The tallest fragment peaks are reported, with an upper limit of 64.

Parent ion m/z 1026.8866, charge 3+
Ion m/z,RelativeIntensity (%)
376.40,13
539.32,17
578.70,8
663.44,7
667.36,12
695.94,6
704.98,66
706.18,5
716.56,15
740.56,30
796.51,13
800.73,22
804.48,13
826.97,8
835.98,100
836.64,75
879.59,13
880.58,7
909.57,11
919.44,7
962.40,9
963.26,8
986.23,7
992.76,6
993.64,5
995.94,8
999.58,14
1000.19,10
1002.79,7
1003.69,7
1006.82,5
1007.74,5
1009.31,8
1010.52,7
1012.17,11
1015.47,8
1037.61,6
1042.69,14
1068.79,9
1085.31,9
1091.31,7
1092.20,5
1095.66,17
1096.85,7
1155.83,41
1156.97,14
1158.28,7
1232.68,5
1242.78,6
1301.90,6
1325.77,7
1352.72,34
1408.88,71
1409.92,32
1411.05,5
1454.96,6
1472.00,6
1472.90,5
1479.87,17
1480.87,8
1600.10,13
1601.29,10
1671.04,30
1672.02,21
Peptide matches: {"[TMT6plex]-LFLIYYISTQQAPSEADLEQYK[TMT6plex]": "confident, 99%"}
Modifications: a TMT 6/10/11-plex tag on the N-terminus and a TMT 6/10/11-plex tag on K22
Mass error: +0.4 ppm
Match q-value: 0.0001
Source protein: Sec1 family domain-containing protein 1 (SCFD1, Q8WVM8)
Position in protein: 456-477
Species: Homo sapiens
Stretches of unproven order: L1-I4, T9-Q10, P13-E15, A16-D17
Fragment matches:
y1+: 376.40
y2+: 539.32
y3+: 667.36
y10++: 704.98
b4+: 716.56
y11++: 740.56
y4+: 796.51
b11++: 800.73
y12++: 804.48
b12-H2O++: 826.97
b12++: 835.98
b5+: 879.59
b5+ M+1: 880.58
y5+: 909.57
y15++: 962.40
b15++: 992.76
b6+: 1042.69
y7+: 1095.66
y7+ M+1: 1096.85
b7+: 1155.83
b7+ M+1: 1156.97
b8+: 1242.78
b9-H2O+: 1325.77
y10+: 1408.88
y10+ M+1: 1409.92
b10-NH3+: 1454.96
b10+: 1472.00
b10+ M+1: 1472.90
y11+: 1479.87
y11+ M+1: 1480.87
b11+: 1600.10
b11+ M+1: 1601.29
b12+: 1671.04
b12+ M+1: 1672.02

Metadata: Sample source (organism): Homo sapiens. Paired high grade serous ovarian cancer cell lines taken from three patients before and after acquiring platinum resistance were treated with carboplatin (8 and 24 hours) or vehicle, in biological triplicate, and profiled by multiomics to find pathways linked to resistance. These runs are the acetylome of the cell lines, multiplexed as six TMT-10plex groups, each with a pooled bridge channel. The sample: material: cells; health: high grade serous ovarian cancer; extract: acetyl-lysine peptide enrichment (acetylome); multiplexed conditions: cell line pairs (platinum-sensitive and resistant), carboplatin 8 h, 24 h or vehicle, plus bridge channel. Enzymatic digestion was performed using trypsin. Tandem mass spectra were obtained on Orbitrap Fusion by means of CID fragmentation. Expect fragment mass errors of up to 0.5 m/z.